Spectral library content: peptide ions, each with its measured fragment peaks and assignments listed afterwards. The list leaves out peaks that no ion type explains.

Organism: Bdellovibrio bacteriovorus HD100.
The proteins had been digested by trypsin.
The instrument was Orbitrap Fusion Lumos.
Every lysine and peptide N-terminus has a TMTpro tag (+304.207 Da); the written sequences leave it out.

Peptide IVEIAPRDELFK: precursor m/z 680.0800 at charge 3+
305.213 46 tag ion
418.297 100 b1
451.320 89 y1
517.365 33 b2
598.387 39 y2
599.858 17 b8^2
646.409 70 b3
664.382 24 b9^2
696.910 54 y9^2
711.471 23 y3
759.490 34 b4
761.432 16 y10^2
830.530 54 b5
1191.676 19 y7-NH3
Est. probability: 0.99

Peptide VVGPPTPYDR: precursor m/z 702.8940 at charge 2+
175.118 67 y1
273.119 7 y2-NH3
305.213 30 tag ion
353.181 12 internal GPPT
376.151 7 internal PYD
376.287 46 a1
404.282 100 b1
475.354 13 a2
503.350 61 b2
533.234 32 y4-NH3
550.261 23 y4
560.372 48 b3
671.302 20 internal PPTPYD
748.360 13 y6
827.532 11 a6
828.387 18 y7-NH3
837.520 8 b6-H2O
845.413 46 y7
855.524 27 b6
885.410 16 y8-NH3
902.436 60 y8
1001.504 90 y9
Est. probability: 0.99

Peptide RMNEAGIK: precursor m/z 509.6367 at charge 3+
231.161 9 b1^2
305.214 15 tag ion
353.703 9 b3^2
409.711 11 b4-NH3^2
418.224 21 b4^2
451.319 100 y1
461.314 9 b1
482.253 16 b6^2
524.797 22 y7-H2O^2
564.404 12 y2
621.425 37 y3
818.416 20 b4-NH3
835.441 17 b4
906.472 7 b5
946.474 29 b6-NH3
963.500 22 b6
1048.588 37 a7
1076.582 21 b7
Est. probability: 0.99